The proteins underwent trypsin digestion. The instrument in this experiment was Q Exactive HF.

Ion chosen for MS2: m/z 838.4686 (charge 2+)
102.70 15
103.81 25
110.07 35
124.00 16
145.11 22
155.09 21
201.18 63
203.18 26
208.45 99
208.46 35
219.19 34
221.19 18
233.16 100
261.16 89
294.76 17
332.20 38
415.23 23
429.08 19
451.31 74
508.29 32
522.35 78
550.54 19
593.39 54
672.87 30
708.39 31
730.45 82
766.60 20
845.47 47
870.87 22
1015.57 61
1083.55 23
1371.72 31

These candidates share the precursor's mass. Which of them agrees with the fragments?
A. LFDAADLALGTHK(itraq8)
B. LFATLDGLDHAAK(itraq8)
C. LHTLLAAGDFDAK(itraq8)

B, i.e. LFATLDGLDHAAK(itraq8). The counts of b and y ions that match are 3 for A, 12 for B and 2 for C.

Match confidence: very strong
Fragment ions: y(1) 451.31; y(2) 522.35; y(3) 593.39; y(4) 730.45; y(5) 845.47; y(7) 1015.57; y(7) 2+ 508.29; y(10) 2+ 672.87; y(11) 2+ 708.39; b(2) 261.16; b(3) 332.20; b(10) 1083.55; b(4)-H2O 415.23; a(2) 233.16; immonium H 110.07